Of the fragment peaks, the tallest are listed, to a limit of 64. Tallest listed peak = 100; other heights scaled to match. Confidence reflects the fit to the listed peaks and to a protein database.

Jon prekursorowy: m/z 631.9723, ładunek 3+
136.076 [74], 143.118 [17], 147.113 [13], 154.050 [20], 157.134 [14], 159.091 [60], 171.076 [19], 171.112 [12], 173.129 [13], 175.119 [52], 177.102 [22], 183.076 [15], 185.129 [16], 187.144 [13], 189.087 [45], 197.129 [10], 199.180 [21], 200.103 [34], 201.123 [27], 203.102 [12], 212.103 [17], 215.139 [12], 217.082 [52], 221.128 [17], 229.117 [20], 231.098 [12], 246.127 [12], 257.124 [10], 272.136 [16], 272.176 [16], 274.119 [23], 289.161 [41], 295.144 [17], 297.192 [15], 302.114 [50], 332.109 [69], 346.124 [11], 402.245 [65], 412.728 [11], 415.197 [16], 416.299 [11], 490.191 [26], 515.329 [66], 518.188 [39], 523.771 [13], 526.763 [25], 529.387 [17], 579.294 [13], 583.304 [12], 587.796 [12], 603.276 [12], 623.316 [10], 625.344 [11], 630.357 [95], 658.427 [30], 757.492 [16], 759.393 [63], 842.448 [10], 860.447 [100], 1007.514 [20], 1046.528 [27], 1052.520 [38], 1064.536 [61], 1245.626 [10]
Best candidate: SEDWIAQGFTEDLINR, probability 0.99
Calculated monoisotopic mass: 1892.8905 Da; Error: +2.4 ppm; Share of listed intensity explained: 68%; Measured neutral mass: 1892.895 Da; Order not shown by the fragments: S1-E2, I5-Q7
Annotated peaks: 157.134 internal-IA-CO, 159.091 imm(W), 175.119 y1, 185.129 internal-IA, 189.087 a2, 200.103 internal-AQ, 201.123 internal-DL-CO, 203.102 internal-TE-CO, 217.082 b2, 229.117 internal-DL, 231.098 internal-TE, 257.124 internal-AQG, 272.136 y2-NH3, 274.119 internal-DW-CO, 289.161 y2, 302.114 internal-DW, 332.109 b3, 346.124 internal-TED, 402.245 y3, 415.197 internal-DWI, 490.191 a4, 515.329 y4, 518.188 b4, 523.771 y9-H2O++, 587.796 y10-H2O++, 623.316 y11-H2O++, 630.357 y5, 759.393 y6, 860.447 y7, 1007.514 y8, 1046.528 y9-H2O, 1064.536 y9, 1245.626 y11-H2O

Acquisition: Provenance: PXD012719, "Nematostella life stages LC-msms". Sample origin: Nematostella vectensis. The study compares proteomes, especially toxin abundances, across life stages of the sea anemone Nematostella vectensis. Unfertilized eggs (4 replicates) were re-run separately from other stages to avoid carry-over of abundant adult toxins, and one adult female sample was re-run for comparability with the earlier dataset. The peptides result from digestion with trypsin. For these measurements the instrument was Q Exactive and fragmentation was done by HCD.